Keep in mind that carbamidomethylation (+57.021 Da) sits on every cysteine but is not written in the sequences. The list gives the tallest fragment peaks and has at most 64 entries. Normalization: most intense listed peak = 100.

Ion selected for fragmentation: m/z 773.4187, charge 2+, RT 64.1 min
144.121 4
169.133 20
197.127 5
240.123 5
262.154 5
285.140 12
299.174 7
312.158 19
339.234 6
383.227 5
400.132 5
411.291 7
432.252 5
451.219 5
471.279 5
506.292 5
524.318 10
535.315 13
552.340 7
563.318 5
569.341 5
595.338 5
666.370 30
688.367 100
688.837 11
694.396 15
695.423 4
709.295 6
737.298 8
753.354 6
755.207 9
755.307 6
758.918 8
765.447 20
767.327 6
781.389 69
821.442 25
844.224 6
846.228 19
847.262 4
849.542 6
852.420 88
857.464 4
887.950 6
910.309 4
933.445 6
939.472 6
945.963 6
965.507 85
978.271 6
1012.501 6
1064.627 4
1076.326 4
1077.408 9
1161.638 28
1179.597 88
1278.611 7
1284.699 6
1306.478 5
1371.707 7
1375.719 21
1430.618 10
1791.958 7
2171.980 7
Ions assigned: 169.133 PV-CO internal; 197.127 PV internal; 262.154 y(2); 312.158 PVD internal; 432.252 y(4); 563.318 b(6)-H2O; 666.370 y(6); 688.367 y(13)^2; 765.447 b(8); 781.389 y(7); 852.420 y(8); 965.507 y(9); 1179.597 y(11); 1284.699 b(13); 1371.707 b(14); 1375.719 y(13)
Best candidate: GLPVDVLAN[Deamidated]SFGISR (prob. 0.90)
Calculated monoisotopic mass: 1544.8199 Da | Matched intensity: 61% | Bonds covered: 9 of 14 | Measured neutral mass: 1544.823 Da

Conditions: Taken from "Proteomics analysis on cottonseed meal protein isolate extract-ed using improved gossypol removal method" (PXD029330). This one is from Gossypium hirsutum. Sample conditions: material: cottonseed meal protein isolate; treatment: gossypol removal (phosphoric acid in ethanol). Proteins were digested with trypsin. Spectrometer: TripleTOF 6600.